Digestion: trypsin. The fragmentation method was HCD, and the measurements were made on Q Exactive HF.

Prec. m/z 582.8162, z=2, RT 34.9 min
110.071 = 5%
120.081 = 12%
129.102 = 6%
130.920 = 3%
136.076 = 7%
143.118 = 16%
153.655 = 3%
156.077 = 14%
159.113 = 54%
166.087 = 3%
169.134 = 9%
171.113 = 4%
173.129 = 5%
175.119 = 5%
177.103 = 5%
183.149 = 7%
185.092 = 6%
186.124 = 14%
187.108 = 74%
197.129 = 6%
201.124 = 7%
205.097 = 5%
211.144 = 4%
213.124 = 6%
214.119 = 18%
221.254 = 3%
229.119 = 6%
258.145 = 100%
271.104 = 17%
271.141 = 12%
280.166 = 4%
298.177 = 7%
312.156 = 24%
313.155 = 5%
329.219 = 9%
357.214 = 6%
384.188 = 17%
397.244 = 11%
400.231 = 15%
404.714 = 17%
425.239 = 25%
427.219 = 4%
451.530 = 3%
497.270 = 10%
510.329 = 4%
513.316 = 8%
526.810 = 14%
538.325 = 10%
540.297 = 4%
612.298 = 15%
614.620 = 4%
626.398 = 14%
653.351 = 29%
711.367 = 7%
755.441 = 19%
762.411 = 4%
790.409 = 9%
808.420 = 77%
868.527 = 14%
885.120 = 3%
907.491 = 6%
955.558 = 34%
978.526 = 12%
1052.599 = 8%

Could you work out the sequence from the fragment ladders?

The precursor m/z of 582.8162 at charge 2+ translates to a neutral mass of 1163.618 Da.

y series, read from the C-terminus, starting from water plus a proton (19.018):
y1 156.077: +137.059 = H
y2 271.104: +115.027 = D
y3 384.188: +113.084 = L/I
y4 497.270: +113.082 = L/I
y5 612.298: +115.028 = D
y6 711.367: +99.069 = V
y7 808.420: +97.053 = P
y8 907.491: +99.071 = V
y9 978.526: +71.035 = A
End of the y ladder to MH+: 186.10 = a mass that would fit W, or S + V

b series (read from the N-terminus; start 1.007, a proton):
b2 187.108: +186.101 = a mass that would fit S + V
b3 258.145: +71.037 = A
b4 357.214: +99.069 = V

Combined: [186.101]AVPVDLLDH. These steps give only the mass of each gap. Each L may be isoleucine.

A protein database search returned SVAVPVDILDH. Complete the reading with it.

- SV: calculated 186.100, observed 186.101
Peptide mass: 1163.619 Da (calculated).

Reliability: very high
Identified fragments:
110.071  imm(H)
143.118  internal VA-CO
156.077  y1
159.113  a2
169.134  internal VP-CO
171.113  internal VA
187.108  b2
197.129  internal VP
201.124  internal DI-CO
229.119  internal DI
258.145  b3
271.104  y2
312.156  internal PVD
329.219  a4
357.214  b4
384.188  y3
404.714  y7++
425.239  internal PVDI
497.270  y4
538.325  internal PVDIL
612.298  y5
653.351  internal PVDILD
711.367  y6
790.409  y7-H2O
808.420  y7
907.491  y8
978.526  y9